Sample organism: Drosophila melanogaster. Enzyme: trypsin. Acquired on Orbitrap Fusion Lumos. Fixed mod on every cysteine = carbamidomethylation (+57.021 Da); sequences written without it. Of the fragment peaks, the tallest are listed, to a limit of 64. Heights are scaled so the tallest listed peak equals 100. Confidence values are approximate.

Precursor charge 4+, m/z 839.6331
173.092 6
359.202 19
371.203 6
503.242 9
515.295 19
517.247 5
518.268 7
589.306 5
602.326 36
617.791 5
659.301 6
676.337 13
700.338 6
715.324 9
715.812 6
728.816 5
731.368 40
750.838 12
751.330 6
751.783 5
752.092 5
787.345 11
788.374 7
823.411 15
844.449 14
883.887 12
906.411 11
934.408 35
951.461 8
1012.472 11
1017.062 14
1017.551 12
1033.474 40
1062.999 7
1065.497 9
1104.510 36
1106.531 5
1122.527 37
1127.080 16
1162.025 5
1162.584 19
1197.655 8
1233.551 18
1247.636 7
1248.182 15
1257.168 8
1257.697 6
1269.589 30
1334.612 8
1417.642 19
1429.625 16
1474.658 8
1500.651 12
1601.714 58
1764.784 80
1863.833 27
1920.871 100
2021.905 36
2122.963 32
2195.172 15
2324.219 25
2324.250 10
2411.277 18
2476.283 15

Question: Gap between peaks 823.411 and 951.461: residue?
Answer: Peak-to-peak difference 128.050; matches glutamine (Q), residue mass 128.059.

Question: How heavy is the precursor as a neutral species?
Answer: First m/z − 1.00728, then × 4: 3354.503 Da.

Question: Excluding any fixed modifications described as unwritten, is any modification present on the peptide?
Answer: No, there is none to report.

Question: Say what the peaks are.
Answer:
371.203: y3
518.268: y4
589.306: y5
676.337: y6
823.411: y7
951.461: y8
1065.497: y9
1122.527: y10
1269.589: y11
1429.625: y12
715.324: y12^2+
1500.651: y13
750.838: y13^2+
1601.714: y14
1764.784: y15
1863.833: y16
1920.871: y17
2021.905: y18
2122.963: y19
751.330: y20^3+
1162.025: y21^2+
1417.642: y25^2+
173.092: b2
787.345: b7
934.408: b8
1033.474: b9
517.247: b9^2+
1104.510: b10
1233.551: b11
1334.612: b12
659.301: b12-NH3^2+
1474.658: b14-H2O
906.411: a8

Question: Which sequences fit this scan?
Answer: ATFDSHQFVAETTGVYTACFGNQFSAFSHK (confidence 99%)

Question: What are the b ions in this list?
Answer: b2, b7, b8, b9, b10, b11 and b12.

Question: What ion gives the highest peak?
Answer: m/z 1920.871 = y17; the last 17 residues (GVYTACFGNQFSAFSHK), charge 1+.

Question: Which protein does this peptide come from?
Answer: P24-related-1, isoform A (p24-1, Q9VYT6), residues 76 to 105.

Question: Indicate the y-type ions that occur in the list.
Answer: y3, y4, y5, y6, y7, y8, y9, y10, y11, y12, y13, y14, y15, y16, y17, y18, y19, y20, y21 and y25.